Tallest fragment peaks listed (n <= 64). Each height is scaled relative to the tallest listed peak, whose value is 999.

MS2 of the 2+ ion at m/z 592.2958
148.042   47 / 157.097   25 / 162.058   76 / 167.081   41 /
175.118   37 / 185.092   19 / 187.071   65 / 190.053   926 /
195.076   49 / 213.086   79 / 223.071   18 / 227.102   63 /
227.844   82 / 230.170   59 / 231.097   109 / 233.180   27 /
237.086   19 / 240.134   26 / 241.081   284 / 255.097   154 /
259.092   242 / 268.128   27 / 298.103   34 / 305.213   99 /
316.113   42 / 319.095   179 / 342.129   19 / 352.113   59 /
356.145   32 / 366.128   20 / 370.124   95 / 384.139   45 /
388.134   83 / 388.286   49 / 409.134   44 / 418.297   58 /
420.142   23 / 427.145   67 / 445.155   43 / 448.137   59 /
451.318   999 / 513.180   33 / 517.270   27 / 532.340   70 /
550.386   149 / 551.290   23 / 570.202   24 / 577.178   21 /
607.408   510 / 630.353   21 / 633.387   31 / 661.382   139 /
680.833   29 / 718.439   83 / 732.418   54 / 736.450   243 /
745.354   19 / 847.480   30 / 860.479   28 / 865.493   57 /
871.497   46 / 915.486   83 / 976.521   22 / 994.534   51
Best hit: [Acetyl]-M[Oxidation]EEEGVK[TMTpro] 99%
Modified residues: acetylation on the N-terminus, oxidation on M1 and a TMTpro tag on K7
Elemental formula: C43[13C]7H83N9[15N]2O19S
Monoisotopic mass: 1182.5763 Da
Precursor error: +0.6 ppm
Explained intensity: 76%
Backbone bonds with an ion: 6 of 6
Protein's organism: Homo sapiens
Peaks accounted for: int GV at 157.097 | a1 at 162.058 | int EG at 187.071 | b1 at 190.053 | int EE-CO at 231.097 | int EE-H2O at 241.081 | b2-CH4SO at 255.097 | int EE at 259.092 | int EEG-H2O at 298.103 | intact tag at 305.213 | int EEG at 316.113 | b2 at 319.095 | int EEE-H2O at 370.124 | b3-CH4SO at 384.139 | int EEE at 388.134 | a3 at 420.142 | int EEEG at 445.155 | b3 at 448.137 | y1 at 451.318 | b4-CH4SO at 513.180 | y2 at 550.386 | b5-CH4SO at 570.202 | b4 at 577.178 | y3 at 607.408 | y4-H2O at 718.439 | y4 at 736.450 | y5-H2O at 847.480 | y5 at 865.493 | y6-H2O at 976.521 | y6 at 994.534

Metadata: This sample is of Homo sapiens origin. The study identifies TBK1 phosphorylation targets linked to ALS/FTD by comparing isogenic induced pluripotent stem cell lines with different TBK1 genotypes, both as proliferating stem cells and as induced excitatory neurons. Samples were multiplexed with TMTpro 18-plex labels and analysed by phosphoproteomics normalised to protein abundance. Conditions of this sample: method: TMTpro 18-plex, Orbitrap HCD MS2. Digestion enzyme: trypsin. The data were collected using HCD fragmentation.